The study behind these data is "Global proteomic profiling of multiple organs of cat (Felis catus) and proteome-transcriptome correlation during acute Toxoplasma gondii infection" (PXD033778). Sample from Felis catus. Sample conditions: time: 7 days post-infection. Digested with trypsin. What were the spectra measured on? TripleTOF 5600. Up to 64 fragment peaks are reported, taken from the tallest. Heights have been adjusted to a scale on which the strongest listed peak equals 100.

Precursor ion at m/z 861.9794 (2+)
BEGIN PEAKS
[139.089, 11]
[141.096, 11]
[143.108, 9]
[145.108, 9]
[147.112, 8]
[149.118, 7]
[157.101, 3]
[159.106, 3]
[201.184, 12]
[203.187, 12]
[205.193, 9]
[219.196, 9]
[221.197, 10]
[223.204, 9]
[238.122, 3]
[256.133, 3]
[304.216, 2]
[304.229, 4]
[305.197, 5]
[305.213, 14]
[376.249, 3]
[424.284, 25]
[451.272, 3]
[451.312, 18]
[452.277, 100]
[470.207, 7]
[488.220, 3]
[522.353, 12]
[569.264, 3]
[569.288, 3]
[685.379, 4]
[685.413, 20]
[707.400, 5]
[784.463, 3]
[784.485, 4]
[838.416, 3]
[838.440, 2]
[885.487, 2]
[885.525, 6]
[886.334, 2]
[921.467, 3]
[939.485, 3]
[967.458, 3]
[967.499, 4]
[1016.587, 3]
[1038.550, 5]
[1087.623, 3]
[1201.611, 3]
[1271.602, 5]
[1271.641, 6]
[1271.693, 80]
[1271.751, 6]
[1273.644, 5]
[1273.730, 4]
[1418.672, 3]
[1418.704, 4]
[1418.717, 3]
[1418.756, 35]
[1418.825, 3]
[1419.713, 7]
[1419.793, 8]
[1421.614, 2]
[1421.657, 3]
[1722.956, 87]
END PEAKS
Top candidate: (itraq8)-FPSAMTVYAK(itraq8)
Match probability: 99%
PTMs: an iTRAQ 8-plex tag on the N-terminus and an iTRAQ 8-plex tag on K10 | Precursor mass error: -11.2 ppm | Matched intensity: 59% | Backbone bonds with an ion: 8 of 9 | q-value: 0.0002 | From protein: Calcium-activated chloride channel regulator 1 (CLCA1, A0ABI7YQI1) | Residues: 604-613 | Taxon: Felis catus
Peak assignments:
BEGIN PEAKS
[139.089, 11] (none)
[141.096, 11] (none)
[143.108, 9] (none)
[145.108, 9] (none)
[147.112, 8] (none)
[149.118, 7] (none)
[157.101, 3] (none)
[159.106, 3] (none)
[201.184, 12] (none)
[203.187, 12] (none)
[205.193, 9] (none)
[219.196, 9] (none)
[221.197, 10] (none)
[223.204, 9] (none)
[238.122, 3] (none)
[256.133, 3] (none)
[304.216, 2] (none)
[304.229, 4] (none)
[305.197, 5] (none)
[305.213, 14] (cleaved tag)
[376.249, 3] (none)
[424.284, 25] (a1)
[451.272, 3] (none)
[451.312, 18] (y1)
[452.277, 100] (b1)
[470.207, 7] (none)
[488.220, 3] (none)
[522.353, 12] (y2)
[569.264, 3] (none)
[569.288, 3] (none)
[685.379, 4] (none)
[685.413, 20] (y3)
[707.400, 5] (b4)
[784.463, 3] (none)
[784.485, 4] (y4)
[838.416, 3] (none)
[838.440, 2] (b5)
[885.487, 2] (none)
[885.525, 6] (y5)
[886.334, 2] (none)
[921.467, 3] (b6-H2O)
[939.485, 3] (b6)
[967.458, 3] (none)
[967.499, 4] (none)
[1016.587, 3] (y6)
[1038.550, 5] (b7)
[1087.623, 3] (y7)
[1201.611, 3] (b8)
[1271.602, 5] (none)
[1271.641, 6] (none)
[1271.693, 80] (y9)
[1271.751, 6] (none)
[1273.644, 5] (none)
[1273.730, 4] (none)
[1418.672, 3] (none)
[1418.704, 4] (none)
[1418.717, 3] (none)
[1418.756, 35] (none)
[1418.825, 3] (none)
[1419.713, 7] (none)
[1419.793, 8] (none)
[1421.614, 2] (none)
[1421.657, 3] (none)
[1722.956, 87] (parent)
END PEAKS